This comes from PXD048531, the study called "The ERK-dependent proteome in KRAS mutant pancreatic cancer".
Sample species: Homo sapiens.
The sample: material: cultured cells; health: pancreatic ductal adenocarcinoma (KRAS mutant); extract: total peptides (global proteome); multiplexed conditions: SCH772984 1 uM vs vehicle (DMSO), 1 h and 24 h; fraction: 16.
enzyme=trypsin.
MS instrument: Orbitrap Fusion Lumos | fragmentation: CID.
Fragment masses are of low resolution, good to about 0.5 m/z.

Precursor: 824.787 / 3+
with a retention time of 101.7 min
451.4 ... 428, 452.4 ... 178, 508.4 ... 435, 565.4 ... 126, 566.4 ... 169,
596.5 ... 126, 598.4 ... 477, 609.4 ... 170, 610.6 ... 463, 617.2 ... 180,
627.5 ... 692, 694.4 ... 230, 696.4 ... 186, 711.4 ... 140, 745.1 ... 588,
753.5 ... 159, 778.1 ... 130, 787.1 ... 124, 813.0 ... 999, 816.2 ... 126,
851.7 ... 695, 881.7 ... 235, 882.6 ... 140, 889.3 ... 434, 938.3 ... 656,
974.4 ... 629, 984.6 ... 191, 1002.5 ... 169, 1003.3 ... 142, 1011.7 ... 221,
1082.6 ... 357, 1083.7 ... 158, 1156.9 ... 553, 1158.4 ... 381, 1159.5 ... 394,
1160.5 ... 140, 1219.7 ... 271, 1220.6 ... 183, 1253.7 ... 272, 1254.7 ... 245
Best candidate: (+304.21)-LTSLYAEHPGDC(+57.02)LIFK(+304.21)
Conf.: 0.99
Elemental formula: C101[13C]14H180N22[15N]4O31S; Intensity explained: 50%; Cleavages seen: 6 of 15; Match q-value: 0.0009; Protein: Mitotic spindle assembly checkpoint protein MAD1 (MAD1L1, Q9Y6D9); Taxon: Homo sapiens
Fragment matches:
451.4 y(1)
452.4 y(1) M+1
598.4 y(2)
610.6 b(8)++
627.5 y(8)++
694.4 y(3)-NH3
711.4 y(3)
745.1 b(11)++
787.1 y(11)-H2O++
881.7 b(13)++
938.3 b(14)++
984.6 y(5)
1002.5 b(15)-H2O++
1011.7 b(15)++
1082.6 b(7)
1083.7 b(7) M+1
1219.7 b(8)
1220.6 b(8) M+1
1253.7 y(8)
1254.7 y(8) M+1